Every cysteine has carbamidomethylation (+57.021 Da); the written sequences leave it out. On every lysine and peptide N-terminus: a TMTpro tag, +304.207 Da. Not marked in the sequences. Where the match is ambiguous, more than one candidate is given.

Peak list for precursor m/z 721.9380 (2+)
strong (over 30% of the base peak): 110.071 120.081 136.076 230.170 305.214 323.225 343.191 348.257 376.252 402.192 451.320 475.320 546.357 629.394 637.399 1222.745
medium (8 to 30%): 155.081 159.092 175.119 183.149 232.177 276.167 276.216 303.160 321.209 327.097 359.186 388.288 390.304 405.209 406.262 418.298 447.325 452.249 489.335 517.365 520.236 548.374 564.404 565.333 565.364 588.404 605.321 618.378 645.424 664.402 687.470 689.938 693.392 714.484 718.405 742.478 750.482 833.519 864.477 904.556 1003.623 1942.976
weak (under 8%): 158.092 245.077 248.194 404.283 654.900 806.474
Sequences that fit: {"AVAM[Oxidation]LWK": 0.99}
Mods: oxidation on M4; Chemical formula: C55[13C]14H113N11[15N]4O15S; Theoretical neutral mass: 1441.8612 Da; Intensity explained: 44%; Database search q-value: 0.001; From protein: Succinate dehydrogenase [ubiquinone] cytochrome b small subunit, mitochondrial (Sdhd, Q9CXV1); Measured neutral mass: 1441.861 Da; Stretches of unproven order: none
Assignments:
- 451.320: y1
- 376.252: b1
- 305.214: whole tag
- 546.357: b3
- 475.320: b2
- 629.394: b4-CH4SO
- 637.399: y2
- 348.257: a1
- 742.478: b5-CH4SO
- 689.938: precursor-CH4SO++
- 447.325: a2
- 159.092: imm W
- 693.392: b4
- 833.519: y4-CH4SO
- 750.482: y3
- 904.556: y5-CH4SO
- 1003.623: y6-CH4SO
- 806.474: b5

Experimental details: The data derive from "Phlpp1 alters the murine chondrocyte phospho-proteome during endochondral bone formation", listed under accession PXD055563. Source organism: Mus musculus. Conditions of this sample: material: chondrocytes; extract: total protein (unenriched); fraction: 08. The proteins were cleaved with trypsin. Instrument: Orbitrap Fusion Lumos.